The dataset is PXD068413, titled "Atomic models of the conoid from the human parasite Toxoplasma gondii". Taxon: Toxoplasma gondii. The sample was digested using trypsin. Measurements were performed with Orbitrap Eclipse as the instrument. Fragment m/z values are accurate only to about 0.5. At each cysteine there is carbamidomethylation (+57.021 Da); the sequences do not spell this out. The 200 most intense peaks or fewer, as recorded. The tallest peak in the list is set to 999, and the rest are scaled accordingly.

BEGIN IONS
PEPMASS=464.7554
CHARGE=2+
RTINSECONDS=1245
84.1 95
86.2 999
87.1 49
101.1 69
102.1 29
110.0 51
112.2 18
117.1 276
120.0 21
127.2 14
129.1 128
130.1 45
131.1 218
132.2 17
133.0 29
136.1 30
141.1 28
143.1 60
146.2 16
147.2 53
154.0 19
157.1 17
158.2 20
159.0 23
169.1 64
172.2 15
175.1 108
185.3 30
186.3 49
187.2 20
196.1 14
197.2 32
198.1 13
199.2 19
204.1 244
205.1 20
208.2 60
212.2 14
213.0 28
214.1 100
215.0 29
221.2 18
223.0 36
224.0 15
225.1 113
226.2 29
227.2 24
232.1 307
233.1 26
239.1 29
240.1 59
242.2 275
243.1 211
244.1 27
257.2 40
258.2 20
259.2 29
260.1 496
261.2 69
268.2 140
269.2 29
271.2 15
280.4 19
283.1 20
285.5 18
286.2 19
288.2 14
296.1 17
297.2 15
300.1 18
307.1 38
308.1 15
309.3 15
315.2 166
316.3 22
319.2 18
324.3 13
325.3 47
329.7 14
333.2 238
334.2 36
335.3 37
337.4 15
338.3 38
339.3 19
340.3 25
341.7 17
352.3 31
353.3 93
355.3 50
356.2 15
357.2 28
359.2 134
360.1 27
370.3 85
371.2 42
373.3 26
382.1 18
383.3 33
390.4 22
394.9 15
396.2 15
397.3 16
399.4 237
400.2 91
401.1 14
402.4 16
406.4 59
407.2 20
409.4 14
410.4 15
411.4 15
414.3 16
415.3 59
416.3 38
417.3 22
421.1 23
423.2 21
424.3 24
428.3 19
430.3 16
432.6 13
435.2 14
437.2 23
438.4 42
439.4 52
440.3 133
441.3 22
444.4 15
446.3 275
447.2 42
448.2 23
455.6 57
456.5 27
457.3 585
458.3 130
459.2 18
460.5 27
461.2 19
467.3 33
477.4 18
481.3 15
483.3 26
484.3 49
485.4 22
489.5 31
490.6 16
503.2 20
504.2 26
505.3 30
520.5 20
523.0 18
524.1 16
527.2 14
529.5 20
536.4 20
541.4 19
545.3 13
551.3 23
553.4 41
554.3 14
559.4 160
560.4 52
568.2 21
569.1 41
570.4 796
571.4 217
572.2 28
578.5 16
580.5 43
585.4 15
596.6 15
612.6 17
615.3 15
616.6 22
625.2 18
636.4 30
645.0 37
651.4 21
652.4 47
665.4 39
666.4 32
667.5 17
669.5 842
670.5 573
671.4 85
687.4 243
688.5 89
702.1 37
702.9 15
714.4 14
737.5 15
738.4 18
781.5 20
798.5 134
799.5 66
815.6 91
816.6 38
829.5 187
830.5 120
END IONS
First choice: VCVIGPQR [0.99]
Elemental formula: C39H69N13O11S
Calculated mass: 927.4960 Da
Explained intensity: 41%
Cleavages seen: 6 of 7
Protein: Uncharacterized protein (TGME49_244470, S8GFE9)
Neutral mass: 927.496 Da
Stretches of unproven order: P6-Q7
Fragment annotation:
86.2 → immonium L/I
158.2 → y1-NH3
175.1 → y1
232.1 → a2
242.2 → b2-H2O
260.1 → b2
359.2 → b3
360.1 → b3 iso1
383.3 → y3-NH3
400.2 → y3
401.1 → y3 iso1
440.3 → y4-NH3
441.3 → y4-NH3 iso1
457.3 → y4
458.3 → y4 iso1
553.4 → y5-NH3
554.3 → y5-NH3 iso1
570.4 → y5
571.4 → y5 iso1
652.4 → y6-NH3
669.5 → y6
829.5 → y7
830.5 → y7 iso1